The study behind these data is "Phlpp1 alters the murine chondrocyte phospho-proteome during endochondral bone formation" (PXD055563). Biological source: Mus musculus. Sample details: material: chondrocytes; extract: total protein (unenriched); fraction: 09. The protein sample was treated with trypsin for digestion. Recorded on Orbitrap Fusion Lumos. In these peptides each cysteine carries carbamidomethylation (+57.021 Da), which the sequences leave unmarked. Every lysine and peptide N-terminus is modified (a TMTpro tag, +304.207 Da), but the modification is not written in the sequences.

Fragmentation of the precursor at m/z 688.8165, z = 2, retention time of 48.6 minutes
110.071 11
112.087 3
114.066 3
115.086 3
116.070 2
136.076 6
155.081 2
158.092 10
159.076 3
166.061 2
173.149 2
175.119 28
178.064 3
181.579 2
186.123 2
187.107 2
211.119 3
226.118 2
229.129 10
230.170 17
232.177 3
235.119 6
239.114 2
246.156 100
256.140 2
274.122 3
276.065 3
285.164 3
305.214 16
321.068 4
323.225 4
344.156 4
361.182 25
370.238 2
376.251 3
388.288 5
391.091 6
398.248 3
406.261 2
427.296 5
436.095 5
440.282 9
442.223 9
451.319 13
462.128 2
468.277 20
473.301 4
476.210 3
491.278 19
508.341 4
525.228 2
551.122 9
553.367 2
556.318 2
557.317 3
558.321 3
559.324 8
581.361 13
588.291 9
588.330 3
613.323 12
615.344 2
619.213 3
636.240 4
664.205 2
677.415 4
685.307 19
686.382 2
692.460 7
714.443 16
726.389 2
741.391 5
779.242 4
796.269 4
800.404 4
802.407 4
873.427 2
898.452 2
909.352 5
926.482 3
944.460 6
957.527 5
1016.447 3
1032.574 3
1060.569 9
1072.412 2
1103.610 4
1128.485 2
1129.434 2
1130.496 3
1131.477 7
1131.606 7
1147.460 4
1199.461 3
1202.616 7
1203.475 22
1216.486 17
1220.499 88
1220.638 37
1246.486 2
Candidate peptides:
* YLCCDDAR | 0.99
Theoretical neutral mass: 1375.6185 Da
Error: -0.0 ppm
Intensity explained: 38%
Backbone bonds with an ion: 7 of 7
Residues whose order the peaks leave open: none
What each peak is: Imm-R-NH3 (112.09), Imm-Y (136.08), y1-NH3 (158.09), y1 (175.12), y2-NH3 (229.13), y2 (246.16), tag ion (305.21), y3-NH3 (344.16), y3 (361.18), int CDD (391.09), int CCD (436.10), a1 (440.28), int CDDA (462.13), b1 (468.28), y4 (476.21), int CCDD (551.12), a2 (553.37), b2 (581.36), y5-NH3 (619.21), y5 (636.24), b3 (741.39), y6-NH3 (779.24), y6 (796.27), y7 (909.35), b5 (1016.45), b6 (1131.48)